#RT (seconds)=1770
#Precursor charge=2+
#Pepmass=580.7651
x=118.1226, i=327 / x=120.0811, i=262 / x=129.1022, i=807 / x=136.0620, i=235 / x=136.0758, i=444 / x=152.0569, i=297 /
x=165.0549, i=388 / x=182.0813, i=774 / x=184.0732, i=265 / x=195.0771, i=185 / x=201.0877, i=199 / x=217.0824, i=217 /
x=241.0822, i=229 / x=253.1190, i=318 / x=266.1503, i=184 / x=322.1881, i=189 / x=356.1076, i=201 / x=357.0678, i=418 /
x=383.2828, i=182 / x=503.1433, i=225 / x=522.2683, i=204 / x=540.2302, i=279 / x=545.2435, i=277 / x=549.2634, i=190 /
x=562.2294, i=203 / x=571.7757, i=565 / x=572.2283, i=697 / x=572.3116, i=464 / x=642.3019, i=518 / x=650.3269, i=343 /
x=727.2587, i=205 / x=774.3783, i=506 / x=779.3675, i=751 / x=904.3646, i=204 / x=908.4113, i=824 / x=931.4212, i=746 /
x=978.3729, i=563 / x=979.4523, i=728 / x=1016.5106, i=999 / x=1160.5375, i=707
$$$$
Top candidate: IAHEAQEEAY (prob. 99%)
Formula: C50H73N13O19
Theoretical neutral mass: 1159.5146 Da
Precursor error: +0.9 ppm
Cleavages seen: 6 of 9
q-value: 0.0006
Protein match: Sperm flagellar protein 2 (SPEF2, Q9C093)
Location: 320-329
Observed mass: 1159.516 Da
Marked peaks: b8+ 908.41; y1+ 182.08; b7+ 779.37; b9+ 979.45; imm Y 136.08; b6+ 650.33; y2+ 253.12; b5+ 522.27; b3+ 322.19

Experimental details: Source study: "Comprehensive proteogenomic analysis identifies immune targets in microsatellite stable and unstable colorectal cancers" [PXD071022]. Origin (species): Homo sapiens. Experimental condition: material: primary tumor tissue (sigmoid colon); clinical group: colon adenocarcinoma; extract: HLA class I peptides (W6/32 immunoprecipitation). Enzyme field: none; sample not digested. Measured on Orbitrap Ascend.